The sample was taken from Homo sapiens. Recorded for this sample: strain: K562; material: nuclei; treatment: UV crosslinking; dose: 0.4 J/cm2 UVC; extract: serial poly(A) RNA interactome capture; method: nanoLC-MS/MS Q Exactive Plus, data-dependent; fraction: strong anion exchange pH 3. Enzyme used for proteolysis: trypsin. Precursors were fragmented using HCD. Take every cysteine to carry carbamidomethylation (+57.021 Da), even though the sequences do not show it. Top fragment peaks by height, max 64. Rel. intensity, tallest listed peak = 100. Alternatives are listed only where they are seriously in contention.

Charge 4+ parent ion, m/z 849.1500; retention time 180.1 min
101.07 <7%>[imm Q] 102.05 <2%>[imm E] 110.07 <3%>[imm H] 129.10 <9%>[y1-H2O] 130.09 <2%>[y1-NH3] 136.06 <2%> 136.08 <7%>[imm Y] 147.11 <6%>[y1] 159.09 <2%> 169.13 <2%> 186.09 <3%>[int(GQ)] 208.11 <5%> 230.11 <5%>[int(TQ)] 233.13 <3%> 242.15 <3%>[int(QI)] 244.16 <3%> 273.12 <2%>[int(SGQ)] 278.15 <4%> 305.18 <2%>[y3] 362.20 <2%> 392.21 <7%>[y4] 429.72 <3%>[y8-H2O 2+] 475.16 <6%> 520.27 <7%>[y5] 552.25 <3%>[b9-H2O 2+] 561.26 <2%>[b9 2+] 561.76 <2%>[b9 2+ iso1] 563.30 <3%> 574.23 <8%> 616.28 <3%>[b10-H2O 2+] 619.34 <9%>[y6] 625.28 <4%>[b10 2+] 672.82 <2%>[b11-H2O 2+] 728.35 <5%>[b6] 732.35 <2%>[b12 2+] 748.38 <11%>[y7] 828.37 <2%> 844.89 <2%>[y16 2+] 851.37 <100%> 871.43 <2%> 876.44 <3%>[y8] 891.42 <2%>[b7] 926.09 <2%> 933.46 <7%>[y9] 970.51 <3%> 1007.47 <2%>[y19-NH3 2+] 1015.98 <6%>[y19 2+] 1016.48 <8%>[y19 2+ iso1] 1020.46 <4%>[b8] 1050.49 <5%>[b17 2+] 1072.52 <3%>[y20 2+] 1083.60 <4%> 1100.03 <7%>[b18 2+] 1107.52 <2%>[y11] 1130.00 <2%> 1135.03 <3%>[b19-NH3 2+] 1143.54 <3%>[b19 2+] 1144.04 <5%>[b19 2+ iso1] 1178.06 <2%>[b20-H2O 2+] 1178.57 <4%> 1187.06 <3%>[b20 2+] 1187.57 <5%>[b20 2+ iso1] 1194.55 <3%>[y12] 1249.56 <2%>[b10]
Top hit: KDIENQYETQITQIEHEVSSSGQEVQSSAK via the M+1 peak (probable)
Elemental formula: C141H226N40O57 | Theoretical neutral mass: 3391.6016 Da | Backbone bonds with an ion: 20 of 29 | Species: Homo sapiens | Measured neutral mass: 3392.571 Da (M+1 peak)